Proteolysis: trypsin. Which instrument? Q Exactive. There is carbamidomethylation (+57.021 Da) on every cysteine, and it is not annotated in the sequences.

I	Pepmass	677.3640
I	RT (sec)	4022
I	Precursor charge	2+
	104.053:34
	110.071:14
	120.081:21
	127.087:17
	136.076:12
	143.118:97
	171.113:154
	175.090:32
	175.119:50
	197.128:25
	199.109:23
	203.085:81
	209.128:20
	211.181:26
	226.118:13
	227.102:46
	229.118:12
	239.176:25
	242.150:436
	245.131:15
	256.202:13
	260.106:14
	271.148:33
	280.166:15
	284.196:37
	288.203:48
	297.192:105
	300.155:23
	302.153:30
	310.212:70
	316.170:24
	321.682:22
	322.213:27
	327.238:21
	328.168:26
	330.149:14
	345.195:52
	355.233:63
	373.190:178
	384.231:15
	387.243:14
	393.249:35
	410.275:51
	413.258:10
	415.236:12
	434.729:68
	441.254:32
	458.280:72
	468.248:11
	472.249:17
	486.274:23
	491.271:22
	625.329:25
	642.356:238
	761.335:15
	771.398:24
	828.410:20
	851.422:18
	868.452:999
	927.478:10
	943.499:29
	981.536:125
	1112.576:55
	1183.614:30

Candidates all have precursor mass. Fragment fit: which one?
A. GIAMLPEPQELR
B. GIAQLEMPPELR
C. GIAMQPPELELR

Choice A (GIAMLPEPQELR).

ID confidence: 99%
Labelled peaks:
- imm M, 104.05
- a2+, 143.12
- b2+, 171.11
- int. AM-CO, 175.09
- y1+, 175.12
- int. PE-CO, 199.11
- int. AM, 203.09
- int. PQ, 226.12
- int. PE, 227.10
- b3+, 242.15
- int. ML, 245.13
- y2+, 288.20
- int. IAM, 316.17
- a4+, 345.20
- b4+, 373.19
- y7++, 434.73
- a5+, 458.28
- int. PQEL, 468.25
- b5+, 486.27
- y8++, 491.27
- y5-NH3+, 625.33
- y5+, 642.36
- y6+, 771.40
- y7-NH3+, 851.42
- y7+, 868.45
- y8+, 981.54
- y9+, 1112.58
- y10+, 1183.61